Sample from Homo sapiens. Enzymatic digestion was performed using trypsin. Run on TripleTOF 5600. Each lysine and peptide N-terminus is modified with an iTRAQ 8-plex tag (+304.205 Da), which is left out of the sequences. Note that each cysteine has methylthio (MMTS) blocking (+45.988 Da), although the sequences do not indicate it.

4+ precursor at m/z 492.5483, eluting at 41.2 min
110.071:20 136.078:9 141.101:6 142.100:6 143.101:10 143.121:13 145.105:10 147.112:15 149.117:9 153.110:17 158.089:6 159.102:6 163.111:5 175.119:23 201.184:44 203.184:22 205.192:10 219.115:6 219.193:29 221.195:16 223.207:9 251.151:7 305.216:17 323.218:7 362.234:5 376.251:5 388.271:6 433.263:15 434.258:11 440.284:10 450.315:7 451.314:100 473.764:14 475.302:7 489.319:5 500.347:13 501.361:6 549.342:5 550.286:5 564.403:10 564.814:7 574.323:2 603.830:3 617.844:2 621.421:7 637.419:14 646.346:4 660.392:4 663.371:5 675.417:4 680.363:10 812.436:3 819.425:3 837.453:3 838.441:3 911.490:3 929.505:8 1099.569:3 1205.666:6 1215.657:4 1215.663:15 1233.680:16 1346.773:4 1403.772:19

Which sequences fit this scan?
#1 EQLRDISSIGLK: confident, 99%

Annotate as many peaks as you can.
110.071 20 unassigned
136.078 9 unassigned
141.101 6 unassigned
142.100 6 unassigned
143.101 10 unassigned
143.121 13 unassigned
145.105 10 unassigned
147.112 15 unassigned
149.117 9 unassigned
153.110 17 unassigned
158.089 6 unassigned
159.102 6 unassigned
163.111 5 unassigned
175.119 23 unassigned
201.184 44 unassigned
203.184 22 unassigned
205.192 10 unassigned
219.115 6 unassigned
219.193 29 unassigned
221.195 16 unassigned
223.207 9 unassigned
251.151 7 unassigned
305.216 17 unassigned
323.218 7 unassigned
362.234 5 unassigned
376.251 5 unassigned
388.271 6 unassigned
433.263 15 unassigned
434.258 11 b1
440.284 10 unassigned
450.315 7 unassigned
451.314 100 y1
473.764 14 b5++
475.302 7 unassigned
489.319 5 unassigned
500.347 13 unassigned
501.361 6 unassigned
549.342 5 unassigned
550.286 5 unassigned
564.403 10 y2
564.814 7 b7-H2O++
574.323 2 unassigned
603.830 3 unassigned
617.844 2 unassigned
621.421 7 y3
637.419 14 unassigned
646.346 4 unassigned
660.392 4 unassigned
663.371 5 unassigned
675.417 4 unassigned
680.363 10 unassigned
812.436 3 unassigned
819.425 3 unassigned
837.453 3 unassigned
838.441 3 unassigned
911.490 3 unassigned
929.505 8 b5-NH3
1099.569 3 unassigned
1205.666 6 unassigned
1215.657 4 unassigned
1215.663 15 b8-H2O
1233.680 16 b8
1346.773 4 b9
1403.772 19 b10

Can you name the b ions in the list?
b1, b5, b8, b9 and b10.

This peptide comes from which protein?
Cullin-associated NEDD8-dissociated protein 1 (CAND1, Q86VP6), residues 100 to 111.

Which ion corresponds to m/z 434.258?
m/z 434.258 is identified as b1, representing the first residue (E), charge 1+.

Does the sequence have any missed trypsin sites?
After R4; 1 in total.